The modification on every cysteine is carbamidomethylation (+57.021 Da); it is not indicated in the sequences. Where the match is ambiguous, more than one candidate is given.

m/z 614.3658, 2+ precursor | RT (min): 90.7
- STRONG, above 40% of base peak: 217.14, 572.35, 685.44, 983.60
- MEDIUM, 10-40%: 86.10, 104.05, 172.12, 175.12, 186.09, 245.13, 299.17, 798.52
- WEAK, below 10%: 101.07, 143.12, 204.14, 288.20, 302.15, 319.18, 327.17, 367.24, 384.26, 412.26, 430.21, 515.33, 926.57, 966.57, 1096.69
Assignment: MLGQLLGQVLR
Chance of being right: 0.99
Chemical formula: C54H98N16O14S
Explained intensity: 91%
Bonds covered: 8 of 10
Neutral mass: 1226.717 Da
Peaks accounted for: L/I immonium (86.10) | Q immonium (101.07) | M immonium (104.05) | y1 (175.12) | internal GQ (186.09) | a2 (217.14) | b2 (245.13) | y2 (288.20) | internal LGQ (299.17) | b3 (302.15) | internal LGQL (412.26) | b4 (430.21) | y4 (515.33) | y5 (572.35) | y6 (685.44) | y7 (798.52) | y9-NH3 (966.57) | y9 (983.60)

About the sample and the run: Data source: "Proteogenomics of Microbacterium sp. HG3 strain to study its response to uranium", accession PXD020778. The material is from Microbacterium sp. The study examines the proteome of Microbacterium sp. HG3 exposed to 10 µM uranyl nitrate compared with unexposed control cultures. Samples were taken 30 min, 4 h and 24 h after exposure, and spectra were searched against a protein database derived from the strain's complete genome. Conditions of this sample: strain: HG3. Cleaved with trypsin. Analysis was carried out on Q Exactive HF.